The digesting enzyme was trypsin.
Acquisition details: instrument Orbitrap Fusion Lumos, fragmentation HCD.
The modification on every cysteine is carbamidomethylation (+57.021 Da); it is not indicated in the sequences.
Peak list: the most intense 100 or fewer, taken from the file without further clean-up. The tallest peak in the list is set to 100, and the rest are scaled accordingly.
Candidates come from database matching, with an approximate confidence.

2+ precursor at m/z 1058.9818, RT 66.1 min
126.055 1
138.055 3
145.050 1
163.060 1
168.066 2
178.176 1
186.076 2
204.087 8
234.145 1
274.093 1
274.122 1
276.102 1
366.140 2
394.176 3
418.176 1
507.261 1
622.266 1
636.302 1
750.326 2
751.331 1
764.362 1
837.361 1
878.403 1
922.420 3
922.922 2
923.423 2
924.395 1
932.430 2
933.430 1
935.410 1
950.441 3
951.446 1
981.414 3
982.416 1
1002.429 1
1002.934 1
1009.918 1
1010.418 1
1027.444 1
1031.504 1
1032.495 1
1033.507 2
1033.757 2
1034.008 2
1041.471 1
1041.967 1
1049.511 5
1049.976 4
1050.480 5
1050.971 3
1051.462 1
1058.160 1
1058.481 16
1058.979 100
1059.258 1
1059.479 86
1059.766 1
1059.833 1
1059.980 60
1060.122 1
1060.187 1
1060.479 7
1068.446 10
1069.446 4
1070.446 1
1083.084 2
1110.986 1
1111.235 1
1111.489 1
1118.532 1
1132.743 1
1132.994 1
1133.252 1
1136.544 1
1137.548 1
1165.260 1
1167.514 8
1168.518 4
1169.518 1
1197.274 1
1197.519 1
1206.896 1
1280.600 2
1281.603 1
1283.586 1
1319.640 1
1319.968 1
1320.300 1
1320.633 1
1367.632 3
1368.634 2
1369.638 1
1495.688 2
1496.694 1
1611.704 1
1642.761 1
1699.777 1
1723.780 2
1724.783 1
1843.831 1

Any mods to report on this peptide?
No, nothing to report.

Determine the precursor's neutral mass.
A neutral mass of 2115.949 Da follows from (m/z − 1.00728) × 2.

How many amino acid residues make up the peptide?
19 residues long.

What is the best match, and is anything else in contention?
LCGSGFQSIVSGCQEICSK
Estimated confidence: very high

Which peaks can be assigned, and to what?
y2 = 234.145, y3 = 394.176, y4 = 507.261, y5 = 636.302, y6 = 764.362, y7 = 924.395, y8 = 981.414, y9 = 1068.446, y10 = 1167.514, y11 = 1280.600, y12 = 1367.632, y13 = 1495.688, y14 = 1642.761, y15 = 1699.777, y17 = 1843.831, y17++ = 922.420, y18++ = 1002.429, b2 = 274.122, b4 = 418.176, b6 = 622.266, b7 = 750.326, b8 = 837.361, b9 = 950.441, b10 = 1049.511, b11 = 1136.544, b16 = 1723.780, b9-H2O = 932.430, b10-H2O = 1031.504, b11-H2O = 1118.532, precursor-H2O++ = 1049.976, precursor++ = 1058.979, b7 isotope = 751.331, y17++ isotope = 922.922, y17++ 2nd isotope = 923.423, b9-H2O isotope = 933.430, b9 isotope = 951.446, y8 isotope = 982.416, y18++ isotope = 1002.934, precursor-H2O++ isotope = 1050.480, precursor++ isotope = 1059.479, precursor++ 2nd isotope = 1059.980, precursor++ 3rd isotope = 1060.479, y9 isotope = 1069.446, y9 2nd isotope = 1070.446, b11 isotope = 1137.548, y10 isotope = 1168.518, y10 2nd isotope = 1169.518, y11 isotope = 1281.603, y12 isotope = 1368.634, y12 2nd isotope = 1369.638, y13 isotope = 1496.694, b16 isotope = 1724.783

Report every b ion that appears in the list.
b2, b4, b6, b7, b8, b9, b10, b11 and b16.

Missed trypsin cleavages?
None.

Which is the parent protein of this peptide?
3-ketoacyl-CoA thiolase, mitochondrial (Acaa2, Q8BWT1, Mus musculus), residues 91 to 109.